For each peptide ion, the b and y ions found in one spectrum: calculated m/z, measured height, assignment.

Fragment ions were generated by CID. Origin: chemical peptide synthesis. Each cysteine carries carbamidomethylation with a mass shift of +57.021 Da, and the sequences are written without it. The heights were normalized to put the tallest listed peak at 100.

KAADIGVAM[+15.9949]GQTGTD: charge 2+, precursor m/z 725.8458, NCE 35
> mass_to_charge: 235.092, I: 2, label: y2
> mass_to_charge: 271.176, I: 4, label: b3
> mass_to_charge: 292.114, I: 2, label: y3
> mass_to_charge: 328.192, I: 3, label: b7++
> mass_to_charge: 386.203, I: 12, label: b4
> mass_to_charge: 393.162, I: 9, label: y4
> mass_to_charge: 499.287, I: 39, label: b5
> mass_to_charge: 521.220, I: 17, label: y5
> mass_to_charge: 529.769, I: 3, label: b11++
> mass_to_charge: 556.309, I: 5, label: b6
> mass_to_charge: 578.242, I: 32, label: y6
> mass_to_charge: 580.292, I: 14, label: b12++
> mass_to_charge: 608.803, I: 10, label: b13++
> mass_to_charge: 655.377, I: 100, label: b7
> mass_to_charge: 659.327, I: 55, label: b14++
> mass_to_charge: 796.314, I: 88, label: y8
> mass_to_charge: 873.450, I: 70, label: b9
> mass_to_charge: 895.383, I: 5, label: y9
> mass_to_charge: 930.471, I: 4, label: b10
> mass_to_charge: 952.404, I: 45, label: y10
> mass_to_charge: 1058.530, I: 34, label: b11
> mass_to_charge: 1065.488, I: 13, label: y11
> mass_to_charge: 1159.578, I: 20, label: b12
> mass_to_charge: 1180.515, I: 9, label: y12
> mass_to_charge: 1216.599, I: 7, label: b13
> mass_to_charge: 1251.552, I: 3, label: y13

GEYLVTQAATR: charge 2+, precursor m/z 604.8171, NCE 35
> mass_to_charge: 175.119, I: 1, label: y1
> mass_to_charge: 276.167, I: 24, label: y2
> mass_to_charge: 347.204, I: 23, label: y3
> mass_to_charge: 350.135, I: 21, label: b3
> mass_to_charge: 418.241, I: 22, label: y4
> mass_to_charge: 430.253, I: 2, label: y8++
> mass_to_charge: 463.219, I: 23, label: b4
> mass_to_charge: 511.785, I: 30, label: y9++
> mass_to_charge: 546.299, I: 35, label: y5
> mass_to_charge: 562.287, I: 71, label: b5
> mass_to_charge: 576.306, I: 10, label: y10++
> mass_to_charge: 647.347, I: 100, label: y6
> mass_to_charge: 663.335, I: 18, label: b6
> mass_to_charge: 746.416, I: 43, label: y7
> mass_to_charge: 791.393, I: 16, label: b7
> mass_to_charge: 859.500, I: 13, label: y8
> mass_to_charge: 862.430, I: 21, label: b8
> mass_to_charge: 933.468, I: 33, label: b9
> mass_to_charge: 1034.515, I: 9, label: b10

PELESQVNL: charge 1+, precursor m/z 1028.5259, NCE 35
> mass_to_charge: 340.187, I: 25, label: b3
> mass_to_charge: 345.213, I: 6, label: y3
> mass_to_charge: 469.229, I: 50, label: b4
> mass_to_charge: 473.272, I: 3, label: y4
> mass_to_charge: 556.261, I: 22, label: b5
> mass_to_charge: 560.304, I: 9, label: y5
> mass_to_charge: 684.320, I: 47, label: b6
> mass_to_charge: 689.346, I: 6, label: y6
> mass_to_charge: 783.388, I: 100, label: b7
> mass_to_charge: 802.430, I: 12, label: y7
> mass_to_charge: 897.431, I: 44, label: b8
> mass_to_charge: 931.473, I: 12, label: y8

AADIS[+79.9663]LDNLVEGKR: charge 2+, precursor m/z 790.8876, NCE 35
> mass_to_charge: 258.108, I: 18, label: b3
> mass_to_charge: 303.214, I: 4, label: y2
> mass_to_charge: 360.235, I: 46, label: y3
> mass_to_charge: 371.193, I: 13, label: b4
> mass_to_charge: 408.240, I: 3, label: y7++
> mass_to_charge: 465.754, I: 2, label: y8++
> mass_to_charge: 489.278, I: 46, label: y4
> mass_to_charge: 522.296, I: 6, label: y9++
> mass_to_charge: 538.191, I: 6, label: b5
> mass_to_charge: 588.346, I: 33, label: y5
> mass_to_charge: 605.795, I: 25, label: y10++
> mass_to_charge: 651.275, I: 5, label: b6
> mass_to_charge: 662.337, I: 37, label: y11++
> mass_to_charge: 701.430, I: 17, label: y6
> mass_to_charge: 703.832, I: 3, label: b13++
> mass_to_charge: 719.851, I: 44, label: y12++
> mass_to_charge: 755.369, I: 7, label: y13++
> mass_to_charge: 766.302, I: 28, label: b7
> mass_to_charge: 815.473, I: 100, label: y7
> mass_to_charge: 880.345, I: 5, label: b8
> mass_to_charge: 930.500, I: 54, label: y8
> mass_to_charge: 993.429, I: 6, label: b9
> mass_to_charge: 1043.584, I: 33, label: y9
> mass_to_charge: 1092.497, I: 4, label: b10
> mass_to_charge: 1210.583, I: 17, label: y10
> mass_to_charge: 1221.540, I: 10, label: b11
> mass_to_charge: 1406.656, I: 6, label: b13

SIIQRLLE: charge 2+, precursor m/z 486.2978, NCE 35
> mass_to_charge: 148.060, I: 19, label: y1
> mass_to_charge: 201.123, I: 32, label: b2
> mass_to_charge: 261.145, I: 26, label: y2
> mass_to_charge: 314.207, I: 13, label: b3
> mass_to_charge: 356.229, I: 14, label: b6++
> mass_to_charge: 374.229, I: 6, label: y3
> mass_to_charge: 386.240, I: 100, label: y6++
> mass_to_charge: 412.771, I: 62, label: b7++
> mass_to_charge: 442.266, I: 7, label: b4
> mass_to_charge: 530.330, I: 22, label: y4
> mass_to_charge: 598.367, I: 12, label: b5
> mass_to_charge: 658.388, I: 42, label: y5
> mass_to_charge: 711.451, I: 48, label: b6
> mass_to_charge: 771.472, I: 80, label: y6
> mass_to_charge: 824.535, I: 78, label: b7

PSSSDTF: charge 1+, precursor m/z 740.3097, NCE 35
> mass_to_charge: 267.134, I: 5, label: y2
> mass_to_charge: 359.156, I: 9, label: b4
> mass_to_charge: 382.161, I: 2, label: y3
> mass_to_charge: 474.183, I: 100, label: b5
> mass_to_charge: 556.225, I: 10, label: y5
> mass_to_charge: 575.231, I: 35, label: b6
> mass_to_charge: 643.257, I: 9, label: y6